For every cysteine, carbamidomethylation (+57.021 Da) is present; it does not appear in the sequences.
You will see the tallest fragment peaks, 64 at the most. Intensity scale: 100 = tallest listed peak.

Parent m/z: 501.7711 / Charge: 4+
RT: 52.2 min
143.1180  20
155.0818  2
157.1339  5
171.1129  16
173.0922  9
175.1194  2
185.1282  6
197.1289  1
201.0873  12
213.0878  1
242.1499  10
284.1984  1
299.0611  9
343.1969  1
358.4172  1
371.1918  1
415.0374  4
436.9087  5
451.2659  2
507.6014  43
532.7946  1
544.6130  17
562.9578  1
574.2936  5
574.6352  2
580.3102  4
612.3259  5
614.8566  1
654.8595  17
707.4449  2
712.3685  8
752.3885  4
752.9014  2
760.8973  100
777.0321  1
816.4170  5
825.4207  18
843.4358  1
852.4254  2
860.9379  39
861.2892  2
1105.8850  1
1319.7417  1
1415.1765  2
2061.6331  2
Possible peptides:
1. LGLAEPDMLRKAEEYLR [near certain, 99%]
Modified residues: none; Precursor error: +2.1 ppm; Backbone bonds with an ion: 10 of 16; Protein: Origin recognition complex subunit 6 (ORC6, Q9Y5N6); Position in protein: 13-29; Species: Homo sapiens; Observed mass: 2003.055 Da; Order not fixed by the main ion series: L1-G2, M8-L9, R10-E13, Y15-L16
Peaks accounted for:
143.1180  20 = a2
155.0818  2 = n/a
157.1339  5 = internal LA-28
171.1129  16 = b2
173.0922  9 = internal AE-28
175.1194  2 = y1
185.1282  6 = internal LA
197.1289  1 = n/a
201.0873  12 = internal AE
213.0878  1 = internal PD
242.1499  10 = internal GLA
284.1984  1 = b3
299.0611  9 = n/a
343.1969  1 = n/a
358.4172  1 = n/a
371.1918  1 = internal GLAE
415.0374  4 = n/a
436.9087  5 = y10^3
451.2659  2 = y3
507.6014  43 = y12^3
532.7946  1 = y8^2
544.6130  17 = n/a
562.9578  1 = n/a
574.2936  5 = y14^3
574.6352  2 = n/a
580.3102  4 = y4
612.3259  5 = n/a
614.8566  1 = n/a
654.8595  17 = y10^2
707.4449  2 = n/a
712.3685  8 = y11^2
752.3885  4 = y12-17^2
752.9014  2 = n/a
760.8973  100 = y12^2
777.0321  1 = n/a
816.4170  5 = y13-18^2
825.4207  18 = y13^2
843.4358  1 = n/a
852.4254  2 = y14-17^2
860.9379  39 = y14^2
861.2892  2 = n/a
1105.8850  1 = n/a
1319.7417  1 = n/a
1415.1765  2 = n/a
2061.6331  2 = n/a

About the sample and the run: The origin of the sample is Homo sapiens. Digestion protease: trypsin. The technique used to fragment the peptides was HCD.